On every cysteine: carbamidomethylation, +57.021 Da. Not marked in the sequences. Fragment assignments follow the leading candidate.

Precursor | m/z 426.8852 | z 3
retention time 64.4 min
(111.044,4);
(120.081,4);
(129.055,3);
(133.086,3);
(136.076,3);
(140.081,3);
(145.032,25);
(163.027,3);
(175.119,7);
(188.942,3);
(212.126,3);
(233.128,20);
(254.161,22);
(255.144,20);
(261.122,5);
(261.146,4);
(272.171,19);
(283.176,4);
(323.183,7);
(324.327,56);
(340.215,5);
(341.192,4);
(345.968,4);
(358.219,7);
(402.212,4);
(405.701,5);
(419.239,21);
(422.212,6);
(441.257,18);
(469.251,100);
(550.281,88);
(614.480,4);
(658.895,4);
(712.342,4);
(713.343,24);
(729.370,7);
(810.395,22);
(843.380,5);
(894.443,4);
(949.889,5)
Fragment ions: y1 +R (175.119); y2 +P (272.171); y3 +F (419.239); y4 +M (550.281); y5 +Y (713.343); y6 +P (810.395); y6 2+ (405.701); b2 +RP (254.161); b3 +S (341.192); b4 +Q (469.251); b6 +PY (729.370); y2-NH3 (255.144); y3-NH3 (402.212); b3-H2O (323.183); b6-NH3 (712.342); b7-NH3 (843.380); a4 (441.257); internal-PY-CO (233.128); internal-PY (261.122); immonium F (120.081); immonium Y (136.076)
Plausible peptides: {"RPSQPYMFPR": "high, 99%"}
Molecular formula: C58H87N17O14S
Error: -0.1 ppm
Intensity explained: 73%
Cleavages seen: 8 of 9
Order not fixed by the main ion series: R1-P2

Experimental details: The sample was taken from Homo sapiens. Enzymatic digestion was performed using trypsin. Fragmentation | HCD.